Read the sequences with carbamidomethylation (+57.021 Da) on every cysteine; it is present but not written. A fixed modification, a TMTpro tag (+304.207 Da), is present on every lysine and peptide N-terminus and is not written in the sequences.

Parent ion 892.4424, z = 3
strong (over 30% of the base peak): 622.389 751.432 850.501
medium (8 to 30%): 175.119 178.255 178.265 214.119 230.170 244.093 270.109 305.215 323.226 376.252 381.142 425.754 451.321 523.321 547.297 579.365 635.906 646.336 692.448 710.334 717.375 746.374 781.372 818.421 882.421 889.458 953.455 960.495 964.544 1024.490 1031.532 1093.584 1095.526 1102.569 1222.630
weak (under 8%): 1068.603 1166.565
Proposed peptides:
1. AFVEVNEEGTEAAAATAGMM(ox)TVR 55%
2. AFVEVNEEGTEAAAATAGM(ox)MTVR 40%
What each peak is (best match): 175.12 y(1), 214.12 int(VN), 244.09 int(NE), 305.22 cleaved tag, 376.25 b(1), 523.32 b(2), 622.39 b(3), 646.34 y(6)-CH4SO, 710.33 y(6), 717.38 y(7)-CH4SO, 751.43 b(4), 781.37 y(7), 818.42 y(8)-CH4SO, 850.50 b(5), 882.42 y(8), 889.46 y(9)-CH4SO, 953.46 y(9), 960.50 y(10)-CH4SO, 964.54 b(6), 1024.49 y(10), 1031.53 y(11)-CH4SO, 1093.58 b(7), 1095.53 y(11), 1102.57 y(12)-CH4SO, 1166.57 y(12), 1222.63 b(8)

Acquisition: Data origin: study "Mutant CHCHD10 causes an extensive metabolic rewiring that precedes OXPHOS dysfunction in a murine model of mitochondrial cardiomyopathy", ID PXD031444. Sample: Mus musculus. Conditions of this sample: material: heart. Proteolysis was carried out with trypsin. For these measurements the instrument was Orbitrap Fusion Lumos and fragmentation was done by HCD.